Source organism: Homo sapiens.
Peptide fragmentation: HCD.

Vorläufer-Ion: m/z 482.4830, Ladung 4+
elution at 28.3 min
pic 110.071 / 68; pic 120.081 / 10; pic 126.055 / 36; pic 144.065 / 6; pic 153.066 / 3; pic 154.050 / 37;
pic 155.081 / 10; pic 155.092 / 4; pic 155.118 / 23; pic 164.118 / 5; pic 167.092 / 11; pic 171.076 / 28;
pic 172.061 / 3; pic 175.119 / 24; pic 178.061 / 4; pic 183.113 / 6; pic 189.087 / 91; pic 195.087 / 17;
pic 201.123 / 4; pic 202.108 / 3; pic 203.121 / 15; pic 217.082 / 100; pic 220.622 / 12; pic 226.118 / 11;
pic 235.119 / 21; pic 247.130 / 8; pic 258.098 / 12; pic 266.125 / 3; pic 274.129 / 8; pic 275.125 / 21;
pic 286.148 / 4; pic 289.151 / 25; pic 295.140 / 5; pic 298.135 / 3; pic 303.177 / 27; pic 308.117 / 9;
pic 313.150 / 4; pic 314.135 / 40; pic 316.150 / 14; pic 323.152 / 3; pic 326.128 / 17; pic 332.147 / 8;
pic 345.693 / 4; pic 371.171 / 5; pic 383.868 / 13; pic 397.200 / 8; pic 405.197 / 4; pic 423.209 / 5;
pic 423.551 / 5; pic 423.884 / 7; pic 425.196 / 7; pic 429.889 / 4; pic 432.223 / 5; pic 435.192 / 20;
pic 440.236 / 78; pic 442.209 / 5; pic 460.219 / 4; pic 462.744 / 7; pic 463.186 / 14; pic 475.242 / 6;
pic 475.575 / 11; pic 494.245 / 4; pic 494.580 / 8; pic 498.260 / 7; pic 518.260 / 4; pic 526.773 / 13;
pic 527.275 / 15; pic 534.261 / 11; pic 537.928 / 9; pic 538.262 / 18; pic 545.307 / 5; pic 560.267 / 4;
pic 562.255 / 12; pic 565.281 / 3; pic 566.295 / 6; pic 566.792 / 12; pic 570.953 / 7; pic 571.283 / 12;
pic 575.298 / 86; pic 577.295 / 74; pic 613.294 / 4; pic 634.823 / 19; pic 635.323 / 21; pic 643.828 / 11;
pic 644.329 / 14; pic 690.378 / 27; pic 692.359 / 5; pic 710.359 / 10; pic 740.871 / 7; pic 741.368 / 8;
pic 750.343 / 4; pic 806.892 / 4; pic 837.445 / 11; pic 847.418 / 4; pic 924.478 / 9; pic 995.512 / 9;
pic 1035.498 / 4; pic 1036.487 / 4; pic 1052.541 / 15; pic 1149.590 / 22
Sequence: SEVMGHHPGASFLHHQR
Assignment confidence: near certain, 99%
Mass error: -2.0 ppm; Explained intensity: 71%; Cleavages seen: 15 of 16; From protein: Low-density lipoprotein receptor class A domain-containing protein 4 (LDLRAD4, O15165); Location: 256-272; Residues the ladder does not order: S1-E2
Identified fragments:
110.071: imm(H)
120.081: imm(F)
155.081: internal-PG
167.092: internal-GH-CO
175.119: y1
189.087: a2
195.087: internal-GH
217.082: b2
220.622: y3^2
226.118: internal-PGA
235.119: internal-HP
247.130: internal-HH-CO
266.125: internal-HQ
275.125: internal-HH
286.148: y2-NH3
289.151: y4^2
303.177: y2
313.150: internal-PGAS
316.150: b3
326.128: internal-MGH
332.147: internal-GHH
345.693: y5^2
383.868: y10^3
423.209: y3-NH3
425.196: internal-VMGH
440.236: y3
460.219: internal-PGASF
462.744: y7^2
463.186: internal-MGHH
475.242: y12^3
494.245: y13^3
498.260: y8^2
518.260: y9-NH3^2
526.773: y9^2
527.275: y9^2 iso1
537.928: y14^3
560.267: y4-NH3
566.295: y10-H2O^2
570.953: y15^3
571.283: y15^3 iso1
575.298: y10^2
577.295: y4
634.823: y11-H2O^2
635.323: y11-H2O^2 iso1
643.828: y11^2
644.329: y11^2 iso1
690.378: y5
740.871: y13^2
741.368: y13^2 iso1
837.445: y6
924.478: y7
995.512: y8
1052.541: y9
1149.590: y10